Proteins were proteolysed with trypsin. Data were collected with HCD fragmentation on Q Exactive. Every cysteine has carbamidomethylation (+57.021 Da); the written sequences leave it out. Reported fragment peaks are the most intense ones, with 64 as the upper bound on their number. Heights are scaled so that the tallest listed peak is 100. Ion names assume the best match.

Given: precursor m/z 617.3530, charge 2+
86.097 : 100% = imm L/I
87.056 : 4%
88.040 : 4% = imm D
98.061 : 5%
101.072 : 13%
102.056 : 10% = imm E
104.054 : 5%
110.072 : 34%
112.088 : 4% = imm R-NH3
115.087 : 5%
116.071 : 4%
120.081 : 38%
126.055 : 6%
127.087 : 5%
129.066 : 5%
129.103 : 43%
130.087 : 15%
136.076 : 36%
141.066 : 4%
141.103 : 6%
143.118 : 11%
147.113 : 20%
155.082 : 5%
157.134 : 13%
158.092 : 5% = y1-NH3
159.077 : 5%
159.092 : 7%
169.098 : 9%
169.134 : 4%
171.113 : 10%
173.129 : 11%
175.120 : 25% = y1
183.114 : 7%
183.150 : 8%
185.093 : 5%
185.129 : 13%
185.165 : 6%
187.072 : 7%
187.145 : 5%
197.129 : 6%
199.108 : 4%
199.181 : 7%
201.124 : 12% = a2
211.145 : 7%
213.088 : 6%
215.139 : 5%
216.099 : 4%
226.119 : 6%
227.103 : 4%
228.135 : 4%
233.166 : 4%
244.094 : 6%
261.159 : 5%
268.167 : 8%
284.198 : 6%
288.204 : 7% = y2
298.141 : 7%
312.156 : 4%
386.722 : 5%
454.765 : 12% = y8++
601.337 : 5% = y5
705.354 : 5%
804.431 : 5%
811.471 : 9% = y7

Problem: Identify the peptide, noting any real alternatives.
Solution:
* LDPPPLSPELR, probability 99%